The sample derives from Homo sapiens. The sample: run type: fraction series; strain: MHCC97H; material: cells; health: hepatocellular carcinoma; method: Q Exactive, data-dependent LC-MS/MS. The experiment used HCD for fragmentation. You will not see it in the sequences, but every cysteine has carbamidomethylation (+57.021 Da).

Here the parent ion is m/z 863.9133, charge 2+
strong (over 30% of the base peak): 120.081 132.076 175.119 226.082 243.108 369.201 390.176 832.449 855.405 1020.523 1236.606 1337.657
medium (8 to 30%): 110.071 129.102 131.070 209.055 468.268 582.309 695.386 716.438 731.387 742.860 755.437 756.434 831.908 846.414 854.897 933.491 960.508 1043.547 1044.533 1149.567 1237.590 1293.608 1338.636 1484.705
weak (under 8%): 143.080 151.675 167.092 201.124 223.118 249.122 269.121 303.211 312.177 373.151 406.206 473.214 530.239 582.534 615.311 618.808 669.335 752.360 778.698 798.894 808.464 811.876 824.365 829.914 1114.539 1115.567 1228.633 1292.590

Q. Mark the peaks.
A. 243.108 -> b2; 175.119 -> y1; 390.176 -> b3; 1236.606 -> y11; 832.449 -> y7; 1337.657 -> y12; 120.081 -> imm(F); 1020.523 -> y9; 226.082 -> b2-NH3; 369.201 -> y3; 855.405 -> precursor-NH3++; 1484.705 -> y13; 582.309 -> y5; 695.386 -> y6; 933.491 -> y8; 742.860 -> y13++; 1149.567 -> y10; 468.268 -> y4; 854.897 -> precursor-H2O++; 110.071 -> imm(H); 473.214 -> b4-H2O; 373.151 -> b3-NH3; 249.122 -> internal FT; 669.335 -> y12++; 618.808 -> y11++; 312.177 -> y2

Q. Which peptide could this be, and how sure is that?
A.
* NQFTSESTHLNVGHR, probability 0.99

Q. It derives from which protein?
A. Histone-lysine N-methyltransferase ASH1L (ASH1L, Q9NR48), residues 602 to 616.

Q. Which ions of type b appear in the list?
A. b2 and b3.

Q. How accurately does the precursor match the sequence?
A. That is an error of -3.6 ppm, since the calculated m/z is 863.9164.